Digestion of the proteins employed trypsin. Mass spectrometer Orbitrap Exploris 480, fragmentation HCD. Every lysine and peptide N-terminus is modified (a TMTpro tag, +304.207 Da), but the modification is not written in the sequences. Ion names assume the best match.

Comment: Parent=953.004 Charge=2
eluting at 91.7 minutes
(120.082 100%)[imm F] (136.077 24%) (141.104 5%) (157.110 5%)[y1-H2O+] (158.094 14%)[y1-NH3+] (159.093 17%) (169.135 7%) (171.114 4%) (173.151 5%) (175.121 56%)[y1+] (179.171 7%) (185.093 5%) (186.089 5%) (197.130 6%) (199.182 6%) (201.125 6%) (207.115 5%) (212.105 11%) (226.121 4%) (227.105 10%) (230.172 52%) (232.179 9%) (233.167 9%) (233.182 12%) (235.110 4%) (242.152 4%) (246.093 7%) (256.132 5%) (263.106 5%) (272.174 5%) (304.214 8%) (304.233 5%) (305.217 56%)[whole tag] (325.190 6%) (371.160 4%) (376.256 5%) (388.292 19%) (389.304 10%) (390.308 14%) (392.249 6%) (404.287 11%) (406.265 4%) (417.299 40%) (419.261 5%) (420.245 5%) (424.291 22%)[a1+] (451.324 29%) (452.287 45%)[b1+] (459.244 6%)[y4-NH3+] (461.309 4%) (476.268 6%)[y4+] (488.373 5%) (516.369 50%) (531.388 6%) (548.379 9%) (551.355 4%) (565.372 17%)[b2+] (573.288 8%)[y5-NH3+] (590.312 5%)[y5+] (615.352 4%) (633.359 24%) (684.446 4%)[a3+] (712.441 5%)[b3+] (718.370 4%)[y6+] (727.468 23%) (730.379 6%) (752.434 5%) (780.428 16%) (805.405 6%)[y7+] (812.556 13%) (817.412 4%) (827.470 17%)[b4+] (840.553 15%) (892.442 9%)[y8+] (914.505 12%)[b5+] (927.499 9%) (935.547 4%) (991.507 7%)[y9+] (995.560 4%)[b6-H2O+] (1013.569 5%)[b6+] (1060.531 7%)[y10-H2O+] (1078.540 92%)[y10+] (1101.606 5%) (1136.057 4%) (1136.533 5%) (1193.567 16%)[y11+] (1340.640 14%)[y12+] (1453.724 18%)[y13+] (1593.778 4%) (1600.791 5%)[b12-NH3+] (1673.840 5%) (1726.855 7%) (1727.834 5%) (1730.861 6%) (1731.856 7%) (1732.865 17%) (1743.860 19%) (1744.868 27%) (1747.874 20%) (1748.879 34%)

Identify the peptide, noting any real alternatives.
{"FLFDSVSSQNMGLR": 0.99}

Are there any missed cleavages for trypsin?
The peptide contains none.

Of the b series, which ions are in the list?
b1, b2, b3, b4, b5 and b6.

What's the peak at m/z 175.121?
The ion y1+ gives the peak at m/z 175.121; it corresponds to the last residue (R), charge 1+.